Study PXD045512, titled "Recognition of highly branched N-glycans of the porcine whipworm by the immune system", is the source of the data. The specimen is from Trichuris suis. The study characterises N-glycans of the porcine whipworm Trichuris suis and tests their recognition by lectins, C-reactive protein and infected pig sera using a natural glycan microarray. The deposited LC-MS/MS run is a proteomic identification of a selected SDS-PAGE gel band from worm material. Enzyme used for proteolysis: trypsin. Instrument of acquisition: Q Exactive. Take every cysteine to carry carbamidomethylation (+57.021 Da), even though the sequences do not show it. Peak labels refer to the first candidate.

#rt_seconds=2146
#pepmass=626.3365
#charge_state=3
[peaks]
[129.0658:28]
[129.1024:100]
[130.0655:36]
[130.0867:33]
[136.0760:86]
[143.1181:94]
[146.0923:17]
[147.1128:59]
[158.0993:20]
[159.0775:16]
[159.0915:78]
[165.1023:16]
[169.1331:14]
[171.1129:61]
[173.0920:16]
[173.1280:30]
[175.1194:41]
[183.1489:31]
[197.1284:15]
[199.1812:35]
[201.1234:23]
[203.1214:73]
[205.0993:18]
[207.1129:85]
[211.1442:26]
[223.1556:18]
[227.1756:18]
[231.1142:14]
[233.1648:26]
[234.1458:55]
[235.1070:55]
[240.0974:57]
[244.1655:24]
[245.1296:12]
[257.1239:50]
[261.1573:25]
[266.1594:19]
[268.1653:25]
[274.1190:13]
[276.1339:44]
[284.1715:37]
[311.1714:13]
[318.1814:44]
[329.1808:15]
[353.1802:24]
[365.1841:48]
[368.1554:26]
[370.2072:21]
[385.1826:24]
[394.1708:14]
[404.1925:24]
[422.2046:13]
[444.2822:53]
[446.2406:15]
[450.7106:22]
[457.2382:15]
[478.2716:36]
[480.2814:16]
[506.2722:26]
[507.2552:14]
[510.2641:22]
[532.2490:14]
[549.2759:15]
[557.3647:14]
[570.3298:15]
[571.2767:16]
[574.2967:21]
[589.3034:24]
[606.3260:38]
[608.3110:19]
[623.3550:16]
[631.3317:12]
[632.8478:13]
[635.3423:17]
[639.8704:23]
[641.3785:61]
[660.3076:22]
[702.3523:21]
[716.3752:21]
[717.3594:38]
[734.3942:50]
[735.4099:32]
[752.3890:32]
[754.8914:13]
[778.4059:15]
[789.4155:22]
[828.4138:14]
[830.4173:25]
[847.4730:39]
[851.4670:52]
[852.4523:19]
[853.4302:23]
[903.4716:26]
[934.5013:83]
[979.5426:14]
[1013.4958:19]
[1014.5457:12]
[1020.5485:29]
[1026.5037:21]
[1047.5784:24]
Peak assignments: 147.1128 (y1 +K); 234.1458 (y2 +S); 365.1841 (y3 +M); 478.2716 (y4 +L); 606.3260 (y5 +Q); 734.3942 (y6 +Q); 847.4730 (y7 +L); 934.5013 (y8 +S); 1047.5784 (y9 +L); 716.3752 (y12(2+) +QQQ); 903.4716 (y15(2+) +VFQ); 171.1129 (b2 +AV); 318.1814 (b3 +F); 446.2406 (b4 +Q); 574.2967 (b5 +Q); 702.3523 (b6 +Q); 830.4173 (b7 +Q); 129.1024 (y1-18); 130.0867 (y1-17); 589.3034 (y5-17); 717.3594 (y6-17); 1013.4958 (b9-17); 143.1181 (a2); 311.1714 (internal-QLS-18); 329.1808 (internal-QLS); 370.2072 (internal-QQL); 385.1826 (internal-QQQ); 404.1925 (internal-FQQ); 457.2382 (internal-QQLS); 532.2490 (internal-FQQQ)
Peptide call: AVFQQQQLSLQQLMSK
Est. probability: 0.99
Calculated mass: 1875.9877 Da
Matched intensity: 36%
Cleavages seen: 15 of 15
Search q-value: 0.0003
Protein: L-type lectin-like domain-containing protein (M513_05374, A0A085M8X3)
Species: Trichuris suis
Precursor neutral mass: 1875.988 Da